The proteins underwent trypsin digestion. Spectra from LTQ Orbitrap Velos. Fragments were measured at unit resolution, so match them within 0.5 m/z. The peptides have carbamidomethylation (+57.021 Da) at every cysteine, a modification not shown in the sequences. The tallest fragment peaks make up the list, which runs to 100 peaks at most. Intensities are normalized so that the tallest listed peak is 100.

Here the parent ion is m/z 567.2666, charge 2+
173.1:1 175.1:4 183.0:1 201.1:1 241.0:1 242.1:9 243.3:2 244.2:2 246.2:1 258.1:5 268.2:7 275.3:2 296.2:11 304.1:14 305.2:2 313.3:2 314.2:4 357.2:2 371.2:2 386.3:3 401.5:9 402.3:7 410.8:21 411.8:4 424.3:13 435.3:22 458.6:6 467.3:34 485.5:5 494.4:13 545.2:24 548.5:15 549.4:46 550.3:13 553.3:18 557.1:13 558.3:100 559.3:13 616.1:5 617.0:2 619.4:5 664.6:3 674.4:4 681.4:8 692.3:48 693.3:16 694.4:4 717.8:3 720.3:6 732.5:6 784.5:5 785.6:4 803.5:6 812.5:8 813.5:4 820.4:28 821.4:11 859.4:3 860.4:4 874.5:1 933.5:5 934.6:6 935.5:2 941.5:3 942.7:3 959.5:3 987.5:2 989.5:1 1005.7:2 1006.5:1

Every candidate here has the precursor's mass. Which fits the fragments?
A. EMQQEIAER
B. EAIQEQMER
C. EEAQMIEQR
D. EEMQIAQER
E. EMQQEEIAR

B, namely EAIQEQMER. Compare the matched b and y ions: 5 for A, 11 for B, 5 for C, 4 for D and 5 for E.

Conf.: firm
Identified fragments: y1 at 175.1; b3-H2O at 296.2; y2 at 304.1; b3 at 314.2; y6 2+ at 410.8; b4-H2O at 424.3; y3 at 435.3; y7 2+ at 467.3; y4-H2O at 545.2; b5-H2O at 553.3; parent-H2O 2+ at 558.3; y5-H2O at 674.4; b6-H2O at 681.4; y5 at 692.3; y5 iso1 at 693.3; y6-NH3 at 803.5; b7-H2O at 812.5; y6 at 820.4; y6 iso1 at 821.4; y7 at 933.5; b8-H2O at 941.5; b8 at 959.5; y8-NH3 at 987.5